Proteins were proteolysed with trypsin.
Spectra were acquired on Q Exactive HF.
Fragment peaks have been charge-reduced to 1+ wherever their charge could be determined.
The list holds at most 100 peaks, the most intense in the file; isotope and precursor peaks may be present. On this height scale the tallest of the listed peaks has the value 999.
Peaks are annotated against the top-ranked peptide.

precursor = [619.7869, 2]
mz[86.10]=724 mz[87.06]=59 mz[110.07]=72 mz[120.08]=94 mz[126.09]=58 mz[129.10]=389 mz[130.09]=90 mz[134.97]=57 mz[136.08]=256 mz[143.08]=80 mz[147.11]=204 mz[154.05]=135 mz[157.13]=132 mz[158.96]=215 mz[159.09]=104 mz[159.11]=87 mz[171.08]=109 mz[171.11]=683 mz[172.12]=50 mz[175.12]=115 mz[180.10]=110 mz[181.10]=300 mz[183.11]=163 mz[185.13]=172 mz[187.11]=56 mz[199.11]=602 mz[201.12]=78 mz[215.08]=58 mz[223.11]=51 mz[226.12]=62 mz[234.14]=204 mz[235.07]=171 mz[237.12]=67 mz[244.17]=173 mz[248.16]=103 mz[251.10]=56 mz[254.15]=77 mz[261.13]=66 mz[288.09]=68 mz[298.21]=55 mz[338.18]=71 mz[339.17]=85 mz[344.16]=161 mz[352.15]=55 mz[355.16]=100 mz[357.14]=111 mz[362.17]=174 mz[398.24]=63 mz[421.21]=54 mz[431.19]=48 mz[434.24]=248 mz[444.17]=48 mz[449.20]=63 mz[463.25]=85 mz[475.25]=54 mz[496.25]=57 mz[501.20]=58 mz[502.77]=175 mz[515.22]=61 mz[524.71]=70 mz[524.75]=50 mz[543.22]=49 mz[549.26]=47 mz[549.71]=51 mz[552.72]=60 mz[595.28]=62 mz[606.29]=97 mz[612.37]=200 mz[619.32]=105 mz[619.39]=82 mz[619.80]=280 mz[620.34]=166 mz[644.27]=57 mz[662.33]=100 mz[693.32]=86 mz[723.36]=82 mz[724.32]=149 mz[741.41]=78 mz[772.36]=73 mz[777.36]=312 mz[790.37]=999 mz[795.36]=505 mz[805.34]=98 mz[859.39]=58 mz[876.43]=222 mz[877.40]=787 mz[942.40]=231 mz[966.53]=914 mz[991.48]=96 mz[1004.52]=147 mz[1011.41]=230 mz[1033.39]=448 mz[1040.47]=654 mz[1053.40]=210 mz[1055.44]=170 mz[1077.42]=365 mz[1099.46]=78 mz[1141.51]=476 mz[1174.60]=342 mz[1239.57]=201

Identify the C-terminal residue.
It is lysine (K).

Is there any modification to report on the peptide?
Modifications to report: none.

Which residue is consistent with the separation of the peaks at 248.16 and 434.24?
The two peaks differ by 186.08; this matches tryptophan (W), residue mass 186.08.

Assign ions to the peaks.
- 147.11: y1+
- 248.16: y2+
- 434.24: y3+
- 606.29: y5+
- 693.32: y6+
- 790.37: y7+
- 877.40: y8+
- 1040.47: y9+
- 1141.51: y10+
- 199.11: b2+
- 362.17: b3+
- 449.20: b4+
- 805.34: b8+
- 129.10: y1-H2O+
- 130.09: y1-NH3+
- 772.36: y7-H2O+
- 859.39: y8-H2O+
- 181.10: b2-H2O+
- 344.16: b3-H2O+
- 431.19: b4-H2O+
- 171.11: a2+
- 421.21: a4+
- 352.15: TYS internal
- 357.14: PSGD internal
- 543.22: PSGDW internal
- 644.27: PSGDWT internal
- 136.08: immonium Y
- 159.09: immonium W
- 172.12: a2+ isotope

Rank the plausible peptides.
PTYSPSGDWTK (confidence 99%)